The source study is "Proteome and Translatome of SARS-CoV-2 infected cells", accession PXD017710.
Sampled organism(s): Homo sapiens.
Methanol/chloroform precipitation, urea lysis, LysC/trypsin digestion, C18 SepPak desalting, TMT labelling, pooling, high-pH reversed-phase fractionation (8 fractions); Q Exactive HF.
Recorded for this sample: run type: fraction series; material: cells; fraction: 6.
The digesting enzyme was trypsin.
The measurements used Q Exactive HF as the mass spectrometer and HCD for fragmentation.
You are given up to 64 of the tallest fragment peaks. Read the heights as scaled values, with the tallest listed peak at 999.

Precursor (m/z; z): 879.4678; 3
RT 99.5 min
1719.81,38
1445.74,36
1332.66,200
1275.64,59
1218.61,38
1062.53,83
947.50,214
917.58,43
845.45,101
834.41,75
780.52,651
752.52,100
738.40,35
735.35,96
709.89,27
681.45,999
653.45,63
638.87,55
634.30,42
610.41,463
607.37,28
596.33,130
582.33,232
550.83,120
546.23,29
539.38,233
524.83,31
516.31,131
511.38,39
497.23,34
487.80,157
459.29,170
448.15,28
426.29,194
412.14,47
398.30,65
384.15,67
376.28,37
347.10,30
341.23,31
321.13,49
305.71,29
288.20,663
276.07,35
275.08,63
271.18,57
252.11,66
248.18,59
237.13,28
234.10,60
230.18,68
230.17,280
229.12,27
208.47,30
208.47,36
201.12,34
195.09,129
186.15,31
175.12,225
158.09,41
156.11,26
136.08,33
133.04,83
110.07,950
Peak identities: [(175.12, "y1"), (288.20, "y2"), (634.30, "y5"), (735.35, "y6"), (834.41, "y7"), (947.50, "y8"), (1062.53, "y9"), (1218.61, "y11"), (1275.64, "y12"), (1332.66, "y13"), (1445.74, "y14"), (1719.81, "y17"), (426.29, "b2"), (539.38, "b3"), (610.41, "b4"), (681.45, "b5"), (780.52, "b6"), (917.58, "b7"), (459.29, "b7++"), (487.80, "b8++"), (516.31, "b9++"), (596.33, "b10++"), (709.89, "b13++"), (738.40, "b14++"), (845.45, "b16++"), (158.09, "y1-NH3"), (271.18, "y2-NH3"), (546.23, "y4-NH3"), (398.30, "a2"), (511.38, "a3"), (653.45, "a5"), (752.52, "a6"), (195.09, "HG internal"), (201.12, "VT internal"), (229.12, "DL internal"), (237.13, "VH internal"), (252.11, "HGG internal"), (275.08, "GGC(cam) internal"), (276.07, "C(cam)D internal"), (347.10, "AC(cam)D internal"), (412.14, "HGGC(cam) internal"), (448.15, "TAC(cam)D internal"), (110.07, "imm. H"), (133.04, "imm. C(cam)"), (230.17, "intact tag")]
Suggested sequence: (tmt)-PVIAAVHGGC(cam)IGGGVDLVTAC(cam)DIR (confidence 99%)
Mods: a TMT 6/10/11-plex tag on the N-terminus, carbamidomethylation on C10 and carbamidomethylation on C21; Elemental formula: C110[13C]4H191N32[15N]O34S2; Calculated mass: 2635.3777 Da; Precursor error: +1.5 ppm; Explained intensity: 87%; Bond coverage: 20 of 23; Protein's organism: Homo sapiens; Neutral mass: 2635.382 Da; Residues whose order the peaks leave open: P1-V2, A20-D22